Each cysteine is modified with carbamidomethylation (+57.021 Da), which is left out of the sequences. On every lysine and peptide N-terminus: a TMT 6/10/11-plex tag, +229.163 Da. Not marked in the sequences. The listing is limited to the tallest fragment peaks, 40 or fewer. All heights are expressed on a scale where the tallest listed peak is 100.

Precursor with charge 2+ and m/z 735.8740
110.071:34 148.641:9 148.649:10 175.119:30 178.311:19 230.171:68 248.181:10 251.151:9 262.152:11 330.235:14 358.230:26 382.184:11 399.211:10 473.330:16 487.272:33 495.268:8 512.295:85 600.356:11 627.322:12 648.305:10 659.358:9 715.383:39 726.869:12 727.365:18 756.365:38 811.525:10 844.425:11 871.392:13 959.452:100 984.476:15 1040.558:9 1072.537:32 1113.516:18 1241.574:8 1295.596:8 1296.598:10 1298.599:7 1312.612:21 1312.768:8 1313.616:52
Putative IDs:
1) QEIDEDLHSR 0.99
Bonds covered: 9 of 9
Precursor neutral mass: 1469.733 Da
Residues the ladder does not order: none
Explained peaks: 175.119: y1+; 262.152: y2+; 399.211: y3+; 512.295: y4+; 627.322: y5+; 756.365: y6+; 871.392: y7+; 984.476: y8+; 1113.516: y9+; 358.230: b1+; 487.272: b2+; 600.356: b3+; 715.383: b4+; 844.425: b5+; 959.452: b6+; 1072.537: b7+; 382.184: y3-NH3+; 495.268: y4-NH3+; 330.235: a1+; 726.869: precursor-H2O++; 727.365: precursor-NH3++; 251.151: int. LH; 110.071: Imm-H; 230.171: tag ion

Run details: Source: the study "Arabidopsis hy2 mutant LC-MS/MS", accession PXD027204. The sample derives from Arabidopsis thaliana. The protease here was trypsin. The instrument was Orbitrap Fusion Lumos, and the fragmentation method was HCD.